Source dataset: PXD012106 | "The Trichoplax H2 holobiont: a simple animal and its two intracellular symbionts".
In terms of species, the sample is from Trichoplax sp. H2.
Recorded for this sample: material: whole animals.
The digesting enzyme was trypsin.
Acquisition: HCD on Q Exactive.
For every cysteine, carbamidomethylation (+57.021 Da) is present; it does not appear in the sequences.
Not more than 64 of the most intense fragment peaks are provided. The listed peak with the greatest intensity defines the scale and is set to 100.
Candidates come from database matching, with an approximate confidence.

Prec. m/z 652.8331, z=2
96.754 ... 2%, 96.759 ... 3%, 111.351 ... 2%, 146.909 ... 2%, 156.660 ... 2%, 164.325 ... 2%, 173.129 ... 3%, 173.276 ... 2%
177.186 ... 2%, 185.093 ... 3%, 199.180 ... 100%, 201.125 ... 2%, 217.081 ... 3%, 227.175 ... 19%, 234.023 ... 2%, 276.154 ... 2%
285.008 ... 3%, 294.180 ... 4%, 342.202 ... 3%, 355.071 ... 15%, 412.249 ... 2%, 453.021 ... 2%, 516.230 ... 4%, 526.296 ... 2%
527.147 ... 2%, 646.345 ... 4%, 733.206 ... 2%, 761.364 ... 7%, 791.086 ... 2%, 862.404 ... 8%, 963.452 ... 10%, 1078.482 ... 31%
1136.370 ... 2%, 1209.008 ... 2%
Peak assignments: 276.15 -> y(2)+ +EK, 646.35 -> y(5)+ +LQE, 761.36 -> y(6)+ +D, 862.40 -> y(7)+ +T, 963.45 -> y(8)+ +T, 1078.48 -> y(9)+ +D, 227.18 -> b(2)+ +LI, 342.20 -> b(3)+ +D, 516.23 -> y(4)-NH3+, 526.30 -> b(5)-H2O+, 199.18 -> a(2)+, 217.08 -> DT internal
Possible identities:
* LIDTTDLQEEK (0.99)
Modified residues: none; Molecular formula: C55H93N13O23; Cleavages seen: 6 of 10